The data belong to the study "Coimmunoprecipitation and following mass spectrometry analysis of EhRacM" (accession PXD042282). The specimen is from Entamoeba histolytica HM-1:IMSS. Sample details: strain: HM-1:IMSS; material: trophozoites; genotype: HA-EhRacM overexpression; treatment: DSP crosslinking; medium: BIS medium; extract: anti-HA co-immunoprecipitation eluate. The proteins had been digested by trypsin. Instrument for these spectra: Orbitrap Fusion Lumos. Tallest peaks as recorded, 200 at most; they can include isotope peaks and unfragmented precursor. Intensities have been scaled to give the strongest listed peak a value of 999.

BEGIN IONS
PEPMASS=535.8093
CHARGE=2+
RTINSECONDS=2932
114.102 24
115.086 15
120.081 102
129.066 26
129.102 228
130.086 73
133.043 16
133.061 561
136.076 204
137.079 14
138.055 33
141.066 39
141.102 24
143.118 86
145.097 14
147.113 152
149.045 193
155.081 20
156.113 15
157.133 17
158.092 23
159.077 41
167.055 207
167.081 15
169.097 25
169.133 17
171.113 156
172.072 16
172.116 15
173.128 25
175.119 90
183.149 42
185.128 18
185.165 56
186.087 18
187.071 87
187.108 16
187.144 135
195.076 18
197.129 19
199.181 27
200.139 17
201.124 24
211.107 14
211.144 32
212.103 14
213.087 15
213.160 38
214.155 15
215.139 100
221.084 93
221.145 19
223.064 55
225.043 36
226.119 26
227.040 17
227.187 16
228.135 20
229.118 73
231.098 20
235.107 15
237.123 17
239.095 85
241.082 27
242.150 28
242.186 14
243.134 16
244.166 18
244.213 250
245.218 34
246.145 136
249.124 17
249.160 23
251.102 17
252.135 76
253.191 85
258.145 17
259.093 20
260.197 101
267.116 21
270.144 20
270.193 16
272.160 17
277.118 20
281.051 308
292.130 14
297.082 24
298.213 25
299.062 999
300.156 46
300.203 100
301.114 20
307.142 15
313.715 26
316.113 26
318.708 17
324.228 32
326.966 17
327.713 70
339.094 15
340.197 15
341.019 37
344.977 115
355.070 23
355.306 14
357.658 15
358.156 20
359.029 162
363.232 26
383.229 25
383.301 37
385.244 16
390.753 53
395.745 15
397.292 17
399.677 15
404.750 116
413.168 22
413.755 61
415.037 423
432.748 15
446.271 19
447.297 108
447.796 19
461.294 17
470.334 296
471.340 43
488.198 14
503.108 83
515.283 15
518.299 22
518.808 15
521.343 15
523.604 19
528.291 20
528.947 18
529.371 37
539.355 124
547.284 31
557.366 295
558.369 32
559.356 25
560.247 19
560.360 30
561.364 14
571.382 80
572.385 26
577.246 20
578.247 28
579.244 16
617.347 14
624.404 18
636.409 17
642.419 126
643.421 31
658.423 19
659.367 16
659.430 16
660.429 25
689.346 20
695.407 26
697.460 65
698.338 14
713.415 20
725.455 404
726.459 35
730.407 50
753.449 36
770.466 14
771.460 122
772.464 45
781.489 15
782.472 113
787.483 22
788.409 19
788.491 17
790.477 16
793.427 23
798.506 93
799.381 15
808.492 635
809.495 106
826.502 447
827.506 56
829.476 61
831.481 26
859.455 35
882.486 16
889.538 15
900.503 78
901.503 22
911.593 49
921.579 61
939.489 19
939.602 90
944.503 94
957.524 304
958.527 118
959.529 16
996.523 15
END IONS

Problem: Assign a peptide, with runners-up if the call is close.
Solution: LGEEATPILK (99%)

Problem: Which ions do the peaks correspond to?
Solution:
* 147.11 = y1
* 260.20 = y2
* 470.33 = y4
* 571.38 = y5
* 642.42 = y6
* 771.46 = y7
* 900.50 = y8
* 957.52 = y9
* 171.11 = b2
* 300.16 = b3
* 698.34 = b7
* 129.10 = y1-H2O
* 130.09 = y1-NH3
* 242.19 = y2-H2O
* 624.40 = y6-H2O
* 753.45 = y7-H2O
* 882.49 = y8-H2O
* 143.12 = a2
* 272.16 = a3
* 172.12 = b2 isotope
* 471.34 = y4 isotope
* 572.39 = y5 isotope
* 643.42 = y6 isotope
* 772.46 = y7 isotope
* 901.50 = y8 isotope
* 958.53 = y9 isotope
* 959.53 = y9 2nd isotope

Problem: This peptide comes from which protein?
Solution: Uncharacterized protein (EHI_013240, C4LX90), residues 891 to 900.

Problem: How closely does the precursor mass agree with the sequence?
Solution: The calculated value is m/z 535.8082, and the resulting error is +2.0 ppm.

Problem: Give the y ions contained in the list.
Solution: y1, y2, y4, y5, y6, y7, y8 and y9.